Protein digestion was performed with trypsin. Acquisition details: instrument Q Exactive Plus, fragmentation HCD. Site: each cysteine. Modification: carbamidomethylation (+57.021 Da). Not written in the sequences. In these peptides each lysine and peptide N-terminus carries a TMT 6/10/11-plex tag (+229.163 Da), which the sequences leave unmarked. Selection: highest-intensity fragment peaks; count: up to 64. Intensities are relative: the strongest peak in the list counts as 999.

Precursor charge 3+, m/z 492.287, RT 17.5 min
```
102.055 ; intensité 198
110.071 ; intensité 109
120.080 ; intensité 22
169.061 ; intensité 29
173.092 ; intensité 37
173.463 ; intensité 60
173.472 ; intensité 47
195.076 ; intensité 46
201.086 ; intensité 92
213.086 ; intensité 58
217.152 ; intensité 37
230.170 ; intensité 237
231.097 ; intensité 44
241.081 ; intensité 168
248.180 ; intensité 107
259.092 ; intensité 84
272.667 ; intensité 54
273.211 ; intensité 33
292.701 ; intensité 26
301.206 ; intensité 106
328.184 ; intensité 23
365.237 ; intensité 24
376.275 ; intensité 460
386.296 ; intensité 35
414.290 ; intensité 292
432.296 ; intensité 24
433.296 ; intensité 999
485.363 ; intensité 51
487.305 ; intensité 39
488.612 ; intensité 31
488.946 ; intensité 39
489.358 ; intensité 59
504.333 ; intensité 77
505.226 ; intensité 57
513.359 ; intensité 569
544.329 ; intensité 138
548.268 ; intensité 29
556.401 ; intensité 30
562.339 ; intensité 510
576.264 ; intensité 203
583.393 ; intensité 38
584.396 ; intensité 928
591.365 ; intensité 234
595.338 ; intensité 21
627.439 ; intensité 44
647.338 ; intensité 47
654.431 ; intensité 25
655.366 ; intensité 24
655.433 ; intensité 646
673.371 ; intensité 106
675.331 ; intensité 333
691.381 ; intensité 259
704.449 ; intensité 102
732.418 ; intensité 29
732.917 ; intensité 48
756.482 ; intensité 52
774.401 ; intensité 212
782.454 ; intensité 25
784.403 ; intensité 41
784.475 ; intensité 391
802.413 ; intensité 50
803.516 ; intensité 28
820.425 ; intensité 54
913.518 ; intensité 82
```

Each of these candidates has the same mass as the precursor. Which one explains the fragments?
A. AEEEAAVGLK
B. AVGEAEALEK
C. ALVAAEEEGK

It's C: ALVAAEEEGK.

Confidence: high
Identified fragments: 376.275 y1 +K, 433.296 y2 +G, 217.152 y2^2+, 562.339 y3 +E, 691.381 y4 +E, 820.425 y5 +E, 301.206 b1 +A, 414.290 b2 +L, 513.359 b3 +V, 584.396 b4 +A, 655.433 b5 +A, 784.475 b6 +E, 913.518 b7 +E, 544.329 y3-H2O, 272.667 y3-H2O^2+, 673.371 y4-H2O, 802.413 y5-H2O, 273.211 a1, 386.296 a2, 485.363 a3, 556.401 a4, 627.439 a5, 756.482 a6, 173.092 internal AE-CO, 201.086 internal AE, 231.097 internal EE-CO, 241.081 internal EE-H2O, 259.092 internal EE, 102.055 imm E, 230.170 intact tag